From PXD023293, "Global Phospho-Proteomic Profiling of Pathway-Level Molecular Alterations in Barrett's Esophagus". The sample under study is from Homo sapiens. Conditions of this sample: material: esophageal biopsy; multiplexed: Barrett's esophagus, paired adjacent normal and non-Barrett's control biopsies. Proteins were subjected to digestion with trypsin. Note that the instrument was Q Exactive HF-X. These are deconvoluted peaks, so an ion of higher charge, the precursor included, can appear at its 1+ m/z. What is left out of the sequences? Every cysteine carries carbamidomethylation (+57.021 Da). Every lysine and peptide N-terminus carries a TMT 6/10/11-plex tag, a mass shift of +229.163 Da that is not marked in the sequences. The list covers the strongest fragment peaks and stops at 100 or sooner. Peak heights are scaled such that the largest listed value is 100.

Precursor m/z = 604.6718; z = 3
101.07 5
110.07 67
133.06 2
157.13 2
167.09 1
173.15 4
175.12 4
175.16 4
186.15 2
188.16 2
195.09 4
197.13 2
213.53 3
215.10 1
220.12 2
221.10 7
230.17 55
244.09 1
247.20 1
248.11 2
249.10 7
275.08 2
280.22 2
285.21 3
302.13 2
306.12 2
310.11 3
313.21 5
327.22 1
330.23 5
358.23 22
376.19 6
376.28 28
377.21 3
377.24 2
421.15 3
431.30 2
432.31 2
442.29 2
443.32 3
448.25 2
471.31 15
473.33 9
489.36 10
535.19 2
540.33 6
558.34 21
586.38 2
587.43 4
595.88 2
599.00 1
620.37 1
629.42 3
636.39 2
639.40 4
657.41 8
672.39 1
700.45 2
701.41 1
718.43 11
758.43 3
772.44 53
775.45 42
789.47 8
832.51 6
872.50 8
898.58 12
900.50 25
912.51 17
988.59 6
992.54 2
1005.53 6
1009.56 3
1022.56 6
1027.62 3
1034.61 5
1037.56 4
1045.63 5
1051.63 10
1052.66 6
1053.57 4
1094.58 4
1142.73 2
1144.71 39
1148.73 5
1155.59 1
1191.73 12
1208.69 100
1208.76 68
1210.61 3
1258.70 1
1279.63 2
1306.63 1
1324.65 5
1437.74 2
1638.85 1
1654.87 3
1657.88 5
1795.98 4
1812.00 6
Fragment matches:
* 376.28 = y1
* 489.36 = y2
* 718.43 = y4
* 775.45 = y5
* 912.51 = y6
* 1155.59 = y8
* 358.23 = b1
* 471.31 = b2
* 558.34 = b3
* 657.41 = b4
* 772.44 = b5
* 900.50 = b6
* 1037.56 = b7
* 1094.58 = b8
* 586.38 = y3-NH3
* 701.41 = y4-NH3
* 758.43 = y5-NH3
* 448.25 = y6-NH3++
* 1022.56 = y7-H2O
* 540.33 = b3-H2O
* 639.40 = b4-H2O
* 1306.63 = b10-NH3
* 330.23 = a1
* 443.32 = a2
* 629.42 = a4
* 872.50 = a6
* 1009.56 = a7
* 599.00 = prec-NH3+++
* 1812.00 = prec
* 167.09 = int(HG-CO)
* 195.09 = int(HG)
* 215.10 = int(VD)
* 244.09 = int(DQ)
* 302.13 = int(SVD)
* 310.11 = int(HGD)
* 101.07 = immonium Q
* 110.07 = immonium H
* 230.17 = intact tag
Peptide call: QISVDQHGDNLK
Est. probability: 0.99
Modified residues: only the fixed ones
Monoisotopic mass: 1810.9943 Da
Bonds covered: 10 of 11
Protein's organism: Homo sapiens
Peptide ends: one end was not made by the enzyme